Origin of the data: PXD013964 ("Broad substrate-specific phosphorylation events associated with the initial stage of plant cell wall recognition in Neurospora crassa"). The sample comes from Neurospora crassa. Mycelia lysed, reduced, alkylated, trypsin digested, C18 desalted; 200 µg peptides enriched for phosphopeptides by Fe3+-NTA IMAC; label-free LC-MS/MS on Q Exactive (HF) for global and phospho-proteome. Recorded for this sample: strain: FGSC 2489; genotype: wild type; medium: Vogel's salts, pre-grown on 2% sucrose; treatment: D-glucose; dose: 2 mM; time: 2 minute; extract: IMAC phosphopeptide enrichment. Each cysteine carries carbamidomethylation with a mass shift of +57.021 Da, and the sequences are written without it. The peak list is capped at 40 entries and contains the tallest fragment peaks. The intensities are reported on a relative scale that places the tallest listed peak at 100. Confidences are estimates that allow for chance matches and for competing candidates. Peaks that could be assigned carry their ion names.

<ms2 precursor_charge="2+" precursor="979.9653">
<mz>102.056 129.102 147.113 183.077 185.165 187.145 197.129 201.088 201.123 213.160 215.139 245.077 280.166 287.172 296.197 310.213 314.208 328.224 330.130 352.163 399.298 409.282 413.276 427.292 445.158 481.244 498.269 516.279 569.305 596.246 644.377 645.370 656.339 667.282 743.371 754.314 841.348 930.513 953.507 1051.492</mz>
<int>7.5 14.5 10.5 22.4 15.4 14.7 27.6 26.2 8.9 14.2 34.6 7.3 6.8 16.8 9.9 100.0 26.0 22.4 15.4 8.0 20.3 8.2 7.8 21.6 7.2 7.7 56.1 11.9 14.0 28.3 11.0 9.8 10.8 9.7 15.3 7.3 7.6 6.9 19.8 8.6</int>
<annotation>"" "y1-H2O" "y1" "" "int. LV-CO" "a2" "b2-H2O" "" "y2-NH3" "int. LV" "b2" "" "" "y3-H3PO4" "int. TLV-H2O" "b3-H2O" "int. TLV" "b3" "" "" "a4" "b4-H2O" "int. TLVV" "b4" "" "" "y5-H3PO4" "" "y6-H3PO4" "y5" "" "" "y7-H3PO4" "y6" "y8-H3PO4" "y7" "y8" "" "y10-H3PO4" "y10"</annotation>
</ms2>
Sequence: LTLVVTNS[+79.9663]PLSSAPNS[+79.9663]AK (0.75); alternatively LTLVVT[+79.9663]NSPLSSAPNS[+79.9663]AK (0.25)
These differ only in where the modification sits.